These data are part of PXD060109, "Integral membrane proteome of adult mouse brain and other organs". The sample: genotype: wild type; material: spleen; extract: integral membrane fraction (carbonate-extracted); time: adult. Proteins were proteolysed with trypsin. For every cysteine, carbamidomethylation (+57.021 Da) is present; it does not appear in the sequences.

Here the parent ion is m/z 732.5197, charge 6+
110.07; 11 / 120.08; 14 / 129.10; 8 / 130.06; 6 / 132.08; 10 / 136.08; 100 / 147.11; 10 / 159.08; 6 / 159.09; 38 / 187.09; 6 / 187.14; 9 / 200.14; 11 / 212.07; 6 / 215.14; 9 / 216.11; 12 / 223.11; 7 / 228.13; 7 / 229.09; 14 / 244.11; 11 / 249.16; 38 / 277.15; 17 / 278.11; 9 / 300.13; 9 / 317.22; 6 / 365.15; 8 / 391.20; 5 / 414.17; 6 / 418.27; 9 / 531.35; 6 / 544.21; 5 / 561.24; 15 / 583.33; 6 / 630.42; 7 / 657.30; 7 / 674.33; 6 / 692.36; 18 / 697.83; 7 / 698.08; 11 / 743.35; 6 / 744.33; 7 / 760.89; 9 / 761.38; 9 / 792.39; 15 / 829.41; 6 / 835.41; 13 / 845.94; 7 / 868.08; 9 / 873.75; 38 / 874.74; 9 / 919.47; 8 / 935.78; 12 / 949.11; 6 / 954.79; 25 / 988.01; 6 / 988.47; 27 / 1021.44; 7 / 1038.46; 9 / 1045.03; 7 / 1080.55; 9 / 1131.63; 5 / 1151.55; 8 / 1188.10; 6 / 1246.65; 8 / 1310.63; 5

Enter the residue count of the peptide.
38 residues long.

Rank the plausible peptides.
NNANFLSYNIYLTGWDESQANHFAVHHDEEKDVITGLK (99%)

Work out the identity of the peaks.
147.11 -> y1, 317.22 -> y3, 418.27 -> y4, 531.35 -> y5, 630.42 -> y6, 1131.63 -> y10, 1246.65 -> y11, 692.36 -> y12++, 760.89 -> y13++, 845.94 -> y15++, 919.47 -> y16++, 988.01 -> y17++, 1045.03 -> y18++, 1080.55 -> y19++, 1188.10 -> y21++, 792.39 -> y21+++, 835.41 -> y22+++, 873.75 -> y23+++, 935.78 -> y24+++, 954.79 -> y25+++, 988.47 -> y26+++, 229.09 -> b2, 300.13 -> b3, 414.17 -> b4, 561.24 -> b5, 674.33 -> b6, 1038.46 -> b9, 1151.55 -> b10, 129.10 -> y1-H2O, 212.07 -> b2-NH3, 657.30 -> b6-NH3, 743.35 -> b7-H2O, 744.33 -> b7-NH3, 1021.44 -> b9-NH3, 159.08 -> int(TG), 187.14 -> int(LT-CO), 200.14 -> int(NI-CO), 215.14 -> int(LT), 216.11 -> int(GW-CO), 228.13 -> int(NI), 244.11 -> int(GW), 249.16 -> int(IY-CO), 277.15 -> int(IY), 278.11 -> int(YN), 365.15 -> int(SYN), 391.20 -> int(YNI), 110.07 -> imm. H, 120.08 -> imm. F, 136.08 -> imm. Y, 159.09 -> imm. W

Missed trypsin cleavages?
Uncut after K31; total 1.